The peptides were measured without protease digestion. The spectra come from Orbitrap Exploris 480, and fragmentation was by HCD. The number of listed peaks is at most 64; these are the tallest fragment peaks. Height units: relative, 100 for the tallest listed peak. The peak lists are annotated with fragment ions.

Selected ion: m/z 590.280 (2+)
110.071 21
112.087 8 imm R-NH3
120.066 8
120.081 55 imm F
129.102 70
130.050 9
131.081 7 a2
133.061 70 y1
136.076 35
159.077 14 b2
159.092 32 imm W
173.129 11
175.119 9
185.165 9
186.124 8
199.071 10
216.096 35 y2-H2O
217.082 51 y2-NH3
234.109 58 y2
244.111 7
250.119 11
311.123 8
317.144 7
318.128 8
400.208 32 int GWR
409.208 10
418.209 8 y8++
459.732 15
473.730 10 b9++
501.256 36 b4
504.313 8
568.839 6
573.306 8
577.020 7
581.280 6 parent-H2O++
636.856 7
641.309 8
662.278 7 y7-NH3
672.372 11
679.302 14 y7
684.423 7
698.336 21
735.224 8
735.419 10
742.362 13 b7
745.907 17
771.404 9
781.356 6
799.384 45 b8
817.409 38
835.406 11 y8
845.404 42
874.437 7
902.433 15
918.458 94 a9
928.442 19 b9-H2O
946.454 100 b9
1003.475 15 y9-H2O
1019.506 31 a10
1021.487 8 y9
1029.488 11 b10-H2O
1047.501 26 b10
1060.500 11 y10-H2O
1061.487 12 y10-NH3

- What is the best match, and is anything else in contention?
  {"TGWRPGSGFTN": 0.99}

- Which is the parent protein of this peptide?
  Pyruvate kinase PKM (PKM, P14618, Homo sapiens), residues 513 to 523.